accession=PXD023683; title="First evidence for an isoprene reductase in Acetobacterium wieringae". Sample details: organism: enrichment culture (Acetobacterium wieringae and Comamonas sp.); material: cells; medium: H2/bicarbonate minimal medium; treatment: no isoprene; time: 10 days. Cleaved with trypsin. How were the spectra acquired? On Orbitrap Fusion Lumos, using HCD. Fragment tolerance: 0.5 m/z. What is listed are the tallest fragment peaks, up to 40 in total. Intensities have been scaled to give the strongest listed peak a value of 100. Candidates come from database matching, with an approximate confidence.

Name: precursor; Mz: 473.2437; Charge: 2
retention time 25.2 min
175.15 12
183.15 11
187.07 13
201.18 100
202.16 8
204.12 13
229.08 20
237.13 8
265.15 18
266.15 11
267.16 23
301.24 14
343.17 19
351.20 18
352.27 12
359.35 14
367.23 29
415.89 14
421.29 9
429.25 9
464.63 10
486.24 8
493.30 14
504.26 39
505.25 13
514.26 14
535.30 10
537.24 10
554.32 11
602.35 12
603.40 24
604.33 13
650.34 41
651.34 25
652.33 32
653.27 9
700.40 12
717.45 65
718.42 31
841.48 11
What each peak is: 201.18: a2, 204.12: y2, 229.08: b2, 343.17: b3, 359.35: y6++, 367.23: y3, 415.89: y7++, 504.26: y4, 505.25: y4 isotope, 603.40: y5, 700.40: y6-NH3, 717.45: y6, 718.42: y6 isotope
Call: DLNVHYGK
Est. probability: 0.99
PTMs: none
Elemental formula: C42H64N12O13
Monoisotopic mass: 944.4716 Da
Precursor error: +1.3 ppm
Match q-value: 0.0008
Observed mass: 944.473 Da
Order not shown by the fragments: G7-K8